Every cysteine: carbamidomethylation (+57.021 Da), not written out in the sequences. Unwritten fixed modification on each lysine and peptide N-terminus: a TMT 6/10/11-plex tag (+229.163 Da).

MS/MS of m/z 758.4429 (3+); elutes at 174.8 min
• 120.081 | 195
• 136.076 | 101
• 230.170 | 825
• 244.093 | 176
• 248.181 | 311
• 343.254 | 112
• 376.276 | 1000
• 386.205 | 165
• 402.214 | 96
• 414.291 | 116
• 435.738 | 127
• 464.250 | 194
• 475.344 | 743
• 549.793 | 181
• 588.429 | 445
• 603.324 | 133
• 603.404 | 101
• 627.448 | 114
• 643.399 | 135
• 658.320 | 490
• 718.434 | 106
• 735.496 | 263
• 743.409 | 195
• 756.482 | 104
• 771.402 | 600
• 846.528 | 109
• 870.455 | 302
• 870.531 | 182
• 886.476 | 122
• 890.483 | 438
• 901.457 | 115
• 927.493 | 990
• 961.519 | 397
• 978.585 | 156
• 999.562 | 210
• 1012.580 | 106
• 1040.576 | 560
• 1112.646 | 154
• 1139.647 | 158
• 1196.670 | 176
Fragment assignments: imm(F) 120.081 | whole tag 230.170 | internal DQ 244.093 | y_1 376.276 | y_2 475.344 | y_3 588.429 | b_4 658.320 | y_4 735.496 | a_5 743.409 | b_5 771.402 | y_5-NH3 846.528 | b_7 927.493 | y_6 978.585 | a_8 1012.580 | b_8 1040.576 | b_9 1139.647 | b_10 1196.670
What it could be:
* PCGNIVGLVGVDQFLVK	very strong
Modified residues: only the fixed ones; Error: +2.2 ppm; Explained intensity: 64%; Bond coverage: 11 of 16; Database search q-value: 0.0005; Protein: Elongation factor 2 (EEF2, P13639); Order taken from the database: P1-N4, V6-G7, D12-Q13

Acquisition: Material from Homo sapiens was analysed. Sample details: material: lung tissue; clinical group: never-smoker lung adenocarcinoma without EGFR or ALK alteration; extract: tryptic peptides, high-pH reversed-phase fraction, global proteome; fraction: 21. Protein cleavage by trypsin. Data were collected with HCD fragmentation on Q Exactive.